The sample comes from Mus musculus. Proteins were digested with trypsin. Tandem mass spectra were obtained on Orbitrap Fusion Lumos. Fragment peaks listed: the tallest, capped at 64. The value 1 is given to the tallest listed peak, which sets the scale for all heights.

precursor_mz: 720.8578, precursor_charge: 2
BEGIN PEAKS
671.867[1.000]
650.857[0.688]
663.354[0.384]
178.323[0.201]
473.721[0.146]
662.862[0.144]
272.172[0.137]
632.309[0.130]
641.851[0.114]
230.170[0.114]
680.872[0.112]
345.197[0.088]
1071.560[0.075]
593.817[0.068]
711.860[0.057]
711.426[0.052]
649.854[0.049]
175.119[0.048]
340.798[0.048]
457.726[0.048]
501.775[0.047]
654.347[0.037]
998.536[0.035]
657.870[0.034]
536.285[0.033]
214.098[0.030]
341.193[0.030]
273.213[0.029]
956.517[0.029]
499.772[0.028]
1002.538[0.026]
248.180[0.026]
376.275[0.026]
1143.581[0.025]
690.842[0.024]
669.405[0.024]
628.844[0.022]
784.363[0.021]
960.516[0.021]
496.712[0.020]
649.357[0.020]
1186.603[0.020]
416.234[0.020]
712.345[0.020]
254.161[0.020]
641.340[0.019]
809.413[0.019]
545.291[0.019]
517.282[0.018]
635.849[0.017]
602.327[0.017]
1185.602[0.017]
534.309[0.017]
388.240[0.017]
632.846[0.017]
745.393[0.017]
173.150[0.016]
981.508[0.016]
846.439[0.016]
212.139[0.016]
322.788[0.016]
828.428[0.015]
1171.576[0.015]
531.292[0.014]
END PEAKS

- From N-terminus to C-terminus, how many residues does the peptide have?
  10 amino acid residues.

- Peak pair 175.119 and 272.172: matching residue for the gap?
  Peak-to-peak difference 97.053; matches proline (P), residue mass 97.053.

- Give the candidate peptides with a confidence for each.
  (tmt)-DATDLTRS(ph)PR, 99%

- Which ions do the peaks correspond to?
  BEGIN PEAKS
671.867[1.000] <precursor-H3PO4++>
650.857[0.688] <?>
663.354[0.384] <?>
178.323[0.201] <?>
473.721[0.146] <?>
662.862[0.144] <?>
272.172[0.137] <y2>
632.309[0.130] <b4>
641.851[0.114] <?>
230.170[0.114] <whole tag>
680.872[0.112] <?>
345.197[0.088] <b1>
1071.560[0.075] <b8-H3PO4>
593.817[0.068] <?>
711.860[0.057] <?>
711.426[0.052] <y6-H3PO4>
649.854[0.049] <?>
175.119[0.048] <y1>
340.798[0.048] <?>
457.726[0.048] <?>
501.775[0.047] <b7++>
654.347[0.037] <?>
998.536[0.035] <y9-H3PO4>
657.870[0.034] <?>
536.285[0.033] <b8-H3PO4++>
214.098[0.030] <?>
341.193[0.030] <y3-H3PO4>
273.213[0.029] <?>
956.517[0.029] <?>
499.772[0.028] <y9-H3PO4++>
1002.538[0.026] <b7>
248.180[0.026] <?>
376.275[0.026] <?>
1143.581[0.025] <?>
690.842[0.024] <?>
669.405[0.024] <?>
628.844[0.022] <?>
784.363[0.021] <?>
960.516[0.021] <?>
496.712[0.020] <?>
649.357[0.020] <?>
1186.603[0.020] <?>
416.234[0.020] <b2>
712.345[0.020] <precursor-NH3++>
254.161[0.020] <y2-H2O>
641.340[0.019] <?>
809.413[0.019] <?>
545.291[0.019] <?>
517.282[0.018] <b3>
635.849[0.017] <?>
602.327[0.017] <?>
1185.602[0.017] <?>
534.309[0.017] <?>
388.240[0.017] <a2>
632.846[0.017] <?>
745.393[0.017] <b5>
173.150[0.016] <?>
981.508[0.016] <?>
846.439[0.016] <b6>
212.139[0.016] <?>
322.788[0.016] <?>
828.428[0.015] <b6-H2O>
1171.576[0.015] <?>
531.292[0.014] <?>
END PEAKS

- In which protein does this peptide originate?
  Titin (Ttn, A2ASS6), residues 20029 to 20038.

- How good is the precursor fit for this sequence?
  The computed m/z is 720.8559; the error is therefore +2.6 ppm.

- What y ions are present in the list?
  y1 and y2.

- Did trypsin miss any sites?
  Total missed: 1 (after R7).